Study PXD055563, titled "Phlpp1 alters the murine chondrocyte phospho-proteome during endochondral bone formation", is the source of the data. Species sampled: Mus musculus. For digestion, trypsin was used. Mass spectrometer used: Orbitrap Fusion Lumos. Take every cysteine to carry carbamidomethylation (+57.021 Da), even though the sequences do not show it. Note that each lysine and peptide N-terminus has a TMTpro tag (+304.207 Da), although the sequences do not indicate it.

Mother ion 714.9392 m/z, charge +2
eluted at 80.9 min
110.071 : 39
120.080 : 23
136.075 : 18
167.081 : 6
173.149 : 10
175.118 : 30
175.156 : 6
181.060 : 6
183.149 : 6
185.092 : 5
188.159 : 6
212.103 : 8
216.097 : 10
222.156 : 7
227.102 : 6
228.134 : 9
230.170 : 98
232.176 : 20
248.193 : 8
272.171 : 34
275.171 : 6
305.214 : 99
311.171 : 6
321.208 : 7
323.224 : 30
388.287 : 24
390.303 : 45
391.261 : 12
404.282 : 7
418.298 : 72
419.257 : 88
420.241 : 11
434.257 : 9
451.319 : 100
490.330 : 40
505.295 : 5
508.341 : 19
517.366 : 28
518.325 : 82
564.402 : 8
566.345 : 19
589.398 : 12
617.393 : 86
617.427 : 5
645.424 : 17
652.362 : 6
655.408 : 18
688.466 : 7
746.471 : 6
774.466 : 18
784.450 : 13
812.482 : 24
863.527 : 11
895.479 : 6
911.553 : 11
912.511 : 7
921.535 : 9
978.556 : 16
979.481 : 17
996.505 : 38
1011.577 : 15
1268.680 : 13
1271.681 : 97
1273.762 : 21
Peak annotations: 451.319: y1; 508.341: y2; 655.408: y3; 784.450: y4; 912.511: y5; 1011.577: y6; 418.298: b1; 517.366: b2; 645.424: b3; 774.466: b4; 921.535: b5; 978.556: b6; 490.330: y2-H2O; 895.479: y5-NH3; 390.303: a1; 617.427: a3; 746.471: a4; 120.080: immonium F; 305.214: cleaved tag
Top candidate: IVQEFGK
Confidence: very high
Competing matches: nothing close
Molecular formula: C54[13C]14H111N11[15N]4O17 | Calculated mass: 1427.8633 Da | Precursor mass error: +0.4 ppm | Cleavages seen: 6 of 6 | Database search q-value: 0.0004 | Protein: STAM-binding protein (Stambp, Q9CQ26) | Location: 181-187 | Observed mass: 1427.864 Da
Likely co-fragmented peptide: NVVVFDK, charge 2, m/z 714.94; its peaks: 518.325: b2; 566.345: y2; 617.393: b3; 812.482: y4; 863.527: b5; 911.553: y5